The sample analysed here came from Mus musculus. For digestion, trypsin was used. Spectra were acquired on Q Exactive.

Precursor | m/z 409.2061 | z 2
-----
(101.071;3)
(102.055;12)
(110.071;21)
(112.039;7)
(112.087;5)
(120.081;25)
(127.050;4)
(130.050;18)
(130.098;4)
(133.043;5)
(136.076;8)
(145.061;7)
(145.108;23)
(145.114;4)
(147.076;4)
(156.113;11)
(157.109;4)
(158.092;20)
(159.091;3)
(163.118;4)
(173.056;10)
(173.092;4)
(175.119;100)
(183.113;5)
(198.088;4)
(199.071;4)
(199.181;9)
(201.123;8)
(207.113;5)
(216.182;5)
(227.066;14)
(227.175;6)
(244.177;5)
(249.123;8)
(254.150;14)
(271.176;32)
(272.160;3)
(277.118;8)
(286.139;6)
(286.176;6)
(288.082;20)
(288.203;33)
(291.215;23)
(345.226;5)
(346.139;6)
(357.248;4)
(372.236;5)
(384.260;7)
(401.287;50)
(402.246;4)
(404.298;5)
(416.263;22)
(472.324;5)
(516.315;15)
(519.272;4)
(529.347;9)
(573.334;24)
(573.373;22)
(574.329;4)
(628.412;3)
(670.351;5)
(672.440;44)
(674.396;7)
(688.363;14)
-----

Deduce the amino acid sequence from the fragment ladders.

Precursor m/z 409.2061, charge 2+, neutral mass 816.398 Da.

Start at 19.018 (water plus a proton) and follow the y series from the C-terminus:
y1 175.119: +156.101 = R
y2 288.203: +113.084 = L/I
y3 401.287: +113.084 = L/I
y4 516.315: +115.028 = D
y5 573.334: +57.019 = G
y6 688.363: +115.029 = D
Step from the last y ion to MH+: 129.04 = a gap consistent with E

Putting the steps together: <129.04>DGDLLR. This is not a full sequence. I and L are not distinguished.

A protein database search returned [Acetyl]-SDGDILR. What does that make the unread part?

129.04 Da is [Acetyl]-S, whose residues add up to 129.043.
Peptide mass: 816.398 Da (calculated).

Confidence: 95%
Other contenders: [Acetyl]-SDGDIIR (5%)
Peak identities, taking the likeliest candidate: y1 (175.12), y2 (288.20), y3 (401.29), y4 (516.32), y5 (573.33), y6 (688.36), b1 (130.05), y1-H2O (157.11), y1-NH3 (158.09), y2-NH3 (271.18), y3-NH3 (384.26), y6-H2O (670.35), b2-H2O (227.07), a1 (102.06), internal DG-CO (145.06), internal DG (173.06), internal IL-CO (199.18), internal IL (227.18), internal GDI (286.14), internal DGD (288.08), immonium R-NH3 (112.09)